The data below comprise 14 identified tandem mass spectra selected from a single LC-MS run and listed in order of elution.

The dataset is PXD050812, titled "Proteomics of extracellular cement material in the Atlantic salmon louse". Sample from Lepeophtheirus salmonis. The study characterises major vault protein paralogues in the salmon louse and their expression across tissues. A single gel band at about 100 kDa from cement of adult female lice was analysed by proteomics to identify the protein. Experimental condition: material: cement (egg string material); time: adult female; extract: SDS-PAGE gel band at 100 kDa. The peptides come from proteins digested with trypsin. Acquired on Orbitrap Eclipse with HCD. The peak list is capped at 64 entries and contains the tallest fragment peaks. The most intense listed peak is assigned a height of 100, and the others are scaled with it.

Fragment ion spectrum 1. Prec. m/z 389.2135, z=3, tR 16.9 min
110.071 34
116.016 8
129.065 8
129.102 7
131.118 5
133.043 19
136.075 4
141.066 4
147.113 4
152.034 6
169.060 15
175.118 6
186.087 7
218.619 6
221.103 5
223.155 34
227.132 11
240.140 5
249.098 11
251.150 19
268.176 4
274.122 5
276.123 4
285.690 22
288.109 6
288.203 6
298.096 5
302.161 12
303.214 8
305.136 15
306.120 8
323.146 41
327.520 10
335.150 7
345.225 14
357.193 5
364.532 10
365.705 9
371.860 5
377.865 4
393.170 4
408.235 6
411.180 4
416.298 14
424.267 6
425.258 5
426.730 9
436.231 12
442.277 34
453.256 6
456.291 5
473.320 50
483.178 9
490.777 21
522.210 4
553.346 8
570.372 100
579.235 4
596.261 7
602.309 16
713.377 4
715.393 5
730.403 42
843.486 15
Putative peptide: GQHIC[Carbamidomethyl]PGIRK (0.99)
Peak assignments: 110.071: immonium H | 129.102: y1-H2O | 133.043: immonium C(cam) | 147.113: y1 | 169.060: b2-NH3 | 186.087: b2 | 218.619: b4++ | 223.155: int HI-CO | 251.150: int HI | 274.122: int IC[Carbamidomethyl] | 285.690: y5++ | 303.214: y2 | 305.136: b3-H2O | 306.120: b3-NH3 | 323.146: b3 | 327.520: y8+++ | 357.193: y6-NH3++ | 365.705: y6++ | 408.235: a4 | 411.180: int HIC[Carbamidomethyl] | 416.298: y3 | 424.267: int PGIR | 436.231: b4 | 456.291: y4-NH3 | 473.320: y4 | 490.777: y8++ | 553.346: y5-NH3 | 570.372: y5 | 579.235: b5-NH3 | 596.261: b5 | 713.377: y6-NH3 | 730.403: y6 | 843.486: y7

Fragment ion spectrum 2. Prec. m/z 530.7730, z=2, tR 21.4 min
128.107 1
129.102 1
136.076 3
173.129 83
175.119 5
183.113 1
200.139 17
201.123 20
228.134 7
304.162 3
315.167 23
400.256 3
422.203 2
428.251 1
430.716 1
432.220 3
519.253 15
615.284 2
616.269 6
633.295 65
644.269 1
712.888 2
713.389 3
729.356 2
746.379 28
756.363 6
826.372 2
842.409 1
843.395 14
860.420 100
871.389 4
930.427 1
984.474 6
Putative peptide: SININSQER (0.99)
Peak assignments: 173.129: a2 | 175.119: y1 | 183.113: b2-H2O | 200.139: int IN-CO | 201.123: b2 | 228.134: int IN | 304.162: y2 | 315.167: b3 | 400.256: a4 | 422.203: y7-NH3++ | 428.251: b4 | 430.716: y7++ | 432.220: y3 | 519.253: y4 | 615.284: y5-H2O | 616.269: y5-NH3 | 633.295: y5 | 729.356: y6-NH3 | 746.379: y6 | 842.409: y7-H2O | 843.395: y7-NH3 | 860.420: y7

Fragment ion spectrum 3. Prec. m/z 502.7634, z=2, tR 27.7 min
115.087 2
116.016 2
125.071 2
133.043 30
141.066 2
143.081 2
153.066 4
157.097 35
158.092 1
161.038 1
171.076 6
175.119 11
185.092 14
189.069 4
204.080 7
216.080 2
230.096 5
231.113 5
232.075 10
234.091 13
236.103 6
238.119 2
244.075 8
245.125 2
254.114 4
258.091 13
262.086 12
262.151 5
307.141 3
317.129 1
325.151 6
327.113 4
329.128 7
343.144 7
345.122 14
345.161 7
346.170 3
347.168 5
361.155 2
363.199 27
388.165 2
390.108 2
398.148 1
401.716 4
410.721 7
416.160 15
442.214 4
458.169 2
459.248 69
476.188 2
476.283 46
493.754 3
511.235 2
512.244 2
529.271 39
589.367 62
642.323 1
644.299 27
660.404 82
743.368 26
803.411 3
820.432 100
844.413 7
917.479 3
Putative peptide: SPC[Carbamidomethyl]ALITSR (0.99)
Peak assignments: 133.043: immonium C(cam) | 157.097: a2 | 158.092: y1-NH3 | 175.119: y1 | 185.092: b2 | 204.080: int C[Carbamidomethyl]A-CO | 230.096: int PC[Carbamidomethyl]-CO | 232.075: int C[Carbamidomethyl]A | 245.125: y2-NH3 | 258.091: int PC[Carbamidomethyl] | 262.151: y2 | 317.129: a3 | 327.113: b3-H2O | 329.128: int PC[Carbamidomethyl]A | 345.122: b3 | 345.161: int C[Carbamidomethyl]AL | 346.170: y3-NH3 | 363.199: y3 | 388.165: a4 | 398.148: b4-H2O | 401.716: y7-H2O++ | 410.721: y7++ | 416.160: b4 | 442.214: int PC[Carbamidomethyl]AL | 459.248: y8++ | 476.283: y4 | 493.754: precursor-H2O++ | 511.235: b5-H2O | 589.367: y5 | 642.323: b6 | 660.404: y6 | 803.411: y7-NH3 | 820.432: y7 | 917.479: y8

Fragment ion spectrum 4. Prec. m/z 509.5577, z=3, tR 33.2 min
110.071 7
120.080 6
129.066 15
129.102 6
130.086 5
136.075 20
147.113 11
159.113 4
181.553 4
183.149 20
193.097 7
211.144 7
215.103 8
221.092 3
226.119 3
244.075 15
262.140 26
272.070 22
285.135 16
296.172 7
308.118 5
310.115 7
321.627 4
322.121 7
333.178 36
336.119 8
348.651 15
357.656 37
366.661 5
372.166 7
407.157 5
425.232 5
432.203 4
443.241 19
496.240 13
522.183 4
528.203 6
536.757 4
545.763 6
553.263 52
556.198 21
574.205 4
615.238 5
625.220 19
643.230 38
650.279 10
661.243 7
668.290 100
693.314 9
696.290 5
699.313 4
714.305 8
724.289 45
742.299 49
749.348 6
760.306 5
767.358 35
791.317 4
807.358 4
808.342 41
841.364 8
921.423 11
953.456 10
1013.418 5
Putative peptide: EC[Carbamidomethyl]FHSVVDGYADK (0.99)
Peak assignments: 110.071: immonium H | 120.080: immonium F | 129.102: y1-H2O | 130.086: y1-NH3 | 136.075: immonium Y | 147.113: y1 | 193.097: int GY-CO | 215.103: int VD | 221.092: int GY | 262.140: y2 | 272.070: b2-H2O | 285.135: int FH | 322.121: b5-H2O++ | 333.178: y3 | 336.119: int DGY | 372.166: int FHS | 407.157: int DGYA | 496.240: y4 | 536.757: y10-H2O++ | 545.763: y10++ | 553.263: y5 | 556.198: b4-H2O | 574.205: b4 | 643.230: b5-H2O | 650.279: y6-H2O | 661.243: b5 | 668.290: y6 | 699.313: y12++ | 742.299: b6-H2O | 749.348: y7-H2O | 760.306: b6 | 767.358: y7 | 841.364: b7-H2O | 953.456: y9 | 1013.418: b9-H2O

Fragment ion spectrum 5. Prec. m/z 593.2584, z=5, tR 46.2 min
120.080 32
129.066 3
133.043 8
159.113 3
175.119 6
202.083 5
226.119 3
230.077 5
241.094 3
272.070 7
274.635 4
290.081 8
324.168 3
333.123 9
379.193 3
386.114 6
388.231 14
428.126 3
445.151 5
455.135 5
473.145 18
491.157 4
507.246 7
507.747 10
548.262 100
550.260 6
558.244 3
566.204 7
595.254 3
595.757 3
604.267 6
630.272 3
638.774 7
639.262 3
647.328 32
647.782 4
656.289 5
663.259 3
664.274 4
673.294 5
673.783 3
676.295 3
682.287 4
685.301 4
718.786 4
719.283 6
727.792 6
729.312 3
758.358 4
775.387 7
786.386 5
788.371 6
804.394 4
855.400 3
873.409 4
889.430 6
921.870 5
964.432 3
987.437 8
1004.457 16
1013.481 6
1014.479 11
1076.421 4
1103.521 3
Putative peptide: EC[Carbamidomethyl]NSPSPAHGGLSC[Carbamidomethyl]FGNSVDNQVC[Carbamidomethyl]NVR (0.99)
Peak assignments: 120.080: immonium F | 133.043: immonium C(cam) | 175.119: y1 | 202.083: int NS | 230.077: int DN | 272.070: b2-H2O | 274.635: y4++ | 290.081: b2 | 324.168: y5++ | 386.114: b3-H2O | 388.231: y3 | 473.145: b4-H2O | 491.157: b4 | 548.262: y4 | 595.254: b12-H2O++ | 595.757: b12-H2O++ isotope | 604.267: b12++ | 638.774: b13-H2O++ | 639.262: b13-NH3++ | 647.328: y5 | 647.782: b13++ | 718.786: b14-H2O++ | 719.283: b14-NH3++ | 727.792: b14++ | 758.358: y6-NH3 | 775.387: y6 | 889.430: y7 | 921.870: b18-NH3++ | 987.437: y8-NH3 | 1004.457: y8 | 1076.421: b11-H2O | 1103.521: y9

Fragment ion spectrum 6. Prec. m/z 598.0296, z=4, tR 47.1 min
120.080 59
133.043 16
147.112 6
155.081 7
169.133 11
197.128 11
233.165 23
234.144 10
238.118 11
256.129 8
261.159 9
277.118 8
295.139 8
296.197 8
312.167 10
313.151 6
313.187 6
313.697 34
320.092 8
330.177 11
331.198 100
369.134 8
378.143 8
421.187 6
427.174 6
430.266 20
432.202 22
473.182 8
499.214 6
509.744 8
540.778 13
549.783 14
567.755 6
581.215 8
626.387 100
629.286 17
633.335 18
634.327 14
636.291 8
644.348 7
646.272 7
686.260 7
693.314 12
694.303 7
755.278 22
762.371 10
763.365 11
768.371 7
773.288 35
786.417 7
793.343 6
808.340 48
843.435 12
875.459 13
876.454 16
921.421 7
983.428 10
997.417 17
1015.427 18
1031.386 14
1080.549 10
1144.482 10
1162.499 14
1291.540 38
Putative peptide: FLAHC[Carbamidomethyl]PDSSFEPGTGC[Carbamidomethyl]PVVPSK (0.99)
Peak assignments: 120.080: immonium F | 133.043: immonium C(cam) | 147.112: y1 | 155.081: int PG | 169.133: int PV-CO | 197.128: int PV | 233.165: a2 | 234.144: y2 | 238.118: int PGT-H2O | 256.129: int PGT | 261.159: b2 | 277.118: int FE | 296.197: int PVV | 313.151: int PGTG | 313.187: y3-H2O | 313.697: y6++ | 331.198: y3 | 369.134: int AHC[Carbamidomethyl] | 421.187: b7++ | 430.266: y4 | 473.182: int PGTGC[Carbamidomethyl] | 499.214: b9-H2O++ | 540.778: y11-H2O++ | 549.783: y11++ | 626.387: y6 | 629.286: b5 | 646.272: b11++ | 786.417: y7 | 793.343: b15-H2O++ | 843.435: y8 | 997.417: b9-H2O | 1015.427: b9 | 1080.549: y11-H2O | 1144.482: b10-H2O | 1162.499: b10 | 1291.540: b11

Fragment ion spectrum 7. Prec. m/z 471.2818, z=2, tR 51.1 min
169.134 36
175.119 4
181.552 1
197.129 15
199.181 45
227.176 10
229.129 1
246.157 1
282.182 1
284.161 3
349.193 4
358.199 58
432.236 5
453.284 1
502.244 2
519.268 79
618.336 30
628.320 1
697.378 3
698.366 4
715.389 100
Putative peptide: LIPVSWAR (0.99)
Peak assignments: 169.134: int PV-CO | 175.119: y1 | 197.129: int PV | 199.181: a2 | 227.176: b2 | 229.129: y2-NH3 | 246.157: y2 | 284.161: int PVS | 349.193: y6-H2O++ | 358.199: y6++ | 432.236: y3 | 502.244: y4-NH3 | 519.268: y4 | 618.336: y5 | 697.378: y6-H2O | 698.366: y6-NH3 | 715.389: y6

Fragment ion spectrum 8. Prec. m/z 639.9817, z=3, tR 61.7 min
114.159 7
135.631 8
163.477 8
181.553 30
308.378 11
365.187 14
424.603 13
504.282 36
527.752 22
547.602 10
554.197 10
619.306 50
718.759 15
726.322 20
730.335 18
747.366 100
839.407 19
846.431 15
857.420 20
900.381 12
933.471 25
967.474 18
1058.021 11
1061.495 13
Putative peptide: ESNYHLLQSVQDSLER (0.90)
Peak assignments: 365.187: y6-H2O++ | 504.282: y4 | 527.752: b9-H2O++ | 619.306: y5 | 726.322: b6-H2O | 730.335: y6-NH3 | 747.366: y6 | 839.407: b7-H2O | 846.431: y7 | 857.420: b7 | 933.471: y8 | 967.474: b8-H2O

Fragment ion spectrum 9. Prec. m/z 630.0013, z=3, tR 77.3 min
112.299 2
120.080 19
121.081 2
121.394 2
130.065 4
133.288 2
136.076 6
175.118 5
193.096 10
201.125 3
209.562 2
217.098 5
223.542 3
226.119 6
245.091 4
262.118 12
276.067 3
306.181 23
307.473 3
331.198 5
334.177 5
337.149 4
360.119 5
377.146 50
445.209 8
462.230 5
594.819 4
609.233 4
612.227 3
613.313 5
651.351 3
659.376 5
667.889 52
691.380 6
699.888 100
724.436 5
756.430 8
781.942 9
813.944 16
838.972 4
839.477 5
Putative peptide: FNDIPLSLNWRPM[Oxidation]LR (0.85)
Peak assignments: 120.080: immonium F | 175.118: y1 | 201.125: int LS | 245.091: b2-NH3 | 262.118: b2 | 360.119: b3-NH3 | 377.146: b3 | 594.819: y9++ | 667.889: y11-CH4SO++ | 691.380: y11-NH3++ | 699.888: y11++ | 724.436: y12-CH4SO++ | 756.430: y12++ | 781.942: y13-CH4SO++ | 813.944: y13++

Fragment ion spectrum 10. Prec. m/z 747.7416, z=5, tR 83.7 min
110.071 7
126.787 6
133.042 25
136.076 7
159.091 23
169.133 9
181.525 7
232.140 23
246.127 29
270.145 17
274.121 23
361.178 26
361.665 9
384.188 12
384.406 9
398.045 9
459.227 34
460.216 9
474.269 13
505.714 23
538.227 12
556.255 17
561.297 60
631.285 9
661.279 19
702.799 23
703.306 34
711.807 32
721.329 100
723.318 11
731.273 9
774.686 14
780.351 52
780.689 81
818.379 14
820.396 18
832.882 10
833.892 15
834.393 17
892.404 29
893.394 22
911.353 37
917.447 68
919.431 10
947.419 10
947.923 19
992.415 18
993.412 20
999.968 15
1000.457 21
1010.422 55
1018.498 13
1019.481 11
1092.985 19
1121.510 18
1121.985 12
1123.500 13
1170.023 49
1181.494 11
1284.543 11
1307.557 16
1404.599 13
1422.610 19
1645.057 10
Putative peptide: YTC[Carbamidomethyl]DSIGNVIC[Carbamidomethyl]LPGWSQPEHLC[Carbamidomethyl]ETPVC[Carbamidomethyl]SIEGR (0.99)
Peak assignments: 110.071: immonium H | 133.042: immonium C(cam) | 136.076: immonium Y | 159.091: immonium W | 232.140: y2 | 246.127: int IC[Carbamidomethyl]-CO | 274.121: int IC[Carbamidomethyl] | 361.178: y3 | 459.227: y8++ | 474.269: y4 | 561.297: y5 | 703.306: y6-H2O | 721.329: y6 | 780.351: y20+++ | 780.689: y20+++ isotope | 820.396: y7 | 892.404: y15++ | 911.353: b8 | 917.447: y8 | 947.419: y16-H2O++ | 947.923: y16-NH3++ | 992.415: b9-H2O | 993.412: b9-H2O isotope | 1010.422: b9 | 1018.498: y9 | 1092.985: y18++ | 1121.510: y19++ | 1123.500: b10 | 1170.023: y20++ | 1307.557: y11

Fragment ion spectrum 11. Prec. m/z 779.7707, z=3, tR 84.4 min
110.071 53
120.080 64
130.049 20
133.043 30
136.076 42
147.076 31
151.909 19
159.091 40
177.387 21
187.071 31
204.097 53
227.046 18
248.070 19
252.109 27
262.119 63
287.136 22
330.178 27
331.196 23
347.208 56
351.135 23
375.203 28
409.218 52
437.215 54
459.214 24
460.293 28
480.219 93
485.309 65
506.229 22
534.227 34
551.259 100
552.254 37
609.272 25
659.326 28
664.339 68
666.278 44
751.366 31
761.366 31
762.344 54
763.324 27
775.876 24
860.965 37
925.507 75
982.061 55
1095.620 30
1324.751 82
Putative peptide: FGGLLIQFHPSLQEALTPQLK (0.90)
Peak assignments: 110.071: immonium H | 120.080: immonium F | 262.119: b3 | 347.208: a4 | 375.203: b4 | 485.309: y4 | 925.507: y16++ | 982.061: y17++ | 1095.620: y20++ | 1324.751: y12

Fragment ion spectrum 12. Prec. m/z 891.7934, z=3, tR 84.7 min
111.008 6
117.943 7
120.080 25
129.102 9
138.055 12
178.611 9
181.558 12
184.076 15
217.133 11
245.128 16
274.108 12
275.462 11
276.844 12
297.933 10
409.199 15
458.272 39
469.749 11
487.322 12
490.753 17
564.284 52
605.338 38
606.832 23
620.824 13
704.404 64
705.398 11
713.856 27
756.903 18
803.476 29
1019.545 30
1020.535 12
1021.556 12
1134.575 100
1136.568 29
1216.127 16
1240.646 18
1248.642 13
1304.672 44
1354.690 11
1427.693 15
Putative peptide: FPANGLLHYNIEGIDESVVFPVSR (0.90)
Peak assignments: 120.080: immonium F | 217.133: a2 | 245.128: b2 | 458.272: y4 | 564.284: b10++ | 605.338: y5 | 620.824: b11++ | 704.404: y6 | 713.856: b13++ | 803.476: y7 | 1019.545: y9 | 1134.575: y10 | 1240.646: b11 | 1304.672: y12

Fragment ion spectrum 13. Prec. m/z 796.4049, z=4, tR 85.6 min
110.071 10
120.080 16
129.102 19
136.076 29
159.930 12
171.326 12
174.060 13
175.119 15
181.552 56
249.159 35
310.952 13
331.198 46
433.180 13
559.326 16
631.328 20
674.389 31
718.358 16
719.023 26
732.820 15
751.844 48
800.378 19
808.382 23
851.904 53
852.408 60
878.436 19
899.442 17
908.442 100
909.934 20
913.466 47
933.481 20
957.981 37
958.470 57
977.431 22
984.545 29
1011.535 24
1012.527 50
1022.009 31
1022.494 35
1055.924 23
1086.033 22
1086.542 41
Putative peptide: KPTDTQELVQQVLSLATQDSDNPDLRDR (0.90)
Peak assignments: 175.119: y1 | 559.326: y4 | 751.844: y13++ | 800.378: b7 | 808.382: y14++ | 851.904: y15++ | 852.408: y15++ isotope | 899.442: y16-H2O++ | 908.442: y16++ | 913.466: b8 | 957.981: y17++ | 1012.527: b9 | 1022.009: y18++ | 1086.033: y19++ | 1086.542: y19++ isotope

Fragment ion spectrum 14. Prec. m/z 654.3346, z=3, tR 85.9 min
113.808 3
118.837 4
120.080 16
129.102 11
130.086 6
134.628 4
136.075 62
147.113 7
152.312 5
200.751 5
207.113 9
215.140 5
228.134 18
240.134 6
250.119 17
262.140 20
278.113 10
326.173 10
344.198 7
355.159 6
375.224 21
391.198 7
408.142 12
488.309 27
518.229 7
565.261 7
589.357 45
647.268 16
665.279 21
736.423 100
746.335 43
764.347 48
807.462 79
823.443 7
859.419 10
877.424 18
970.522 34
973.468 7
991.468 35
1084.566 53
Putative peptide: EKDYEVINYAFTLLDK (0.99)
Peak assignments: 120.080: immonium F | 129.102: y1-H2O | 130.086: y1-NH3 | 136.075: immonium Y | 147.113: y1 | 215.140: int TL | 228.134: int IN | 240.134: b2-H2O | 250.119: int NY-CO | 262.140: y2 | 278.113: int NY | 355.159: b3-H2O | 375.224: y3 | 391.198: int INY | 408.142: int DYE | 488.309: y4 | 518.229: b4-H2O | 589.357: y5 | 647.268: b5-H2O | 665.279: b5 | 736.423: y6 | 746.335: b6-H2O | 764.347: b6 | 807.462: y7 | 859.419: b7-H2O | 877.424: b7 | 970.522: y8 | 973.468: b8-H2O | 991.468: b8 | 1084.566: y9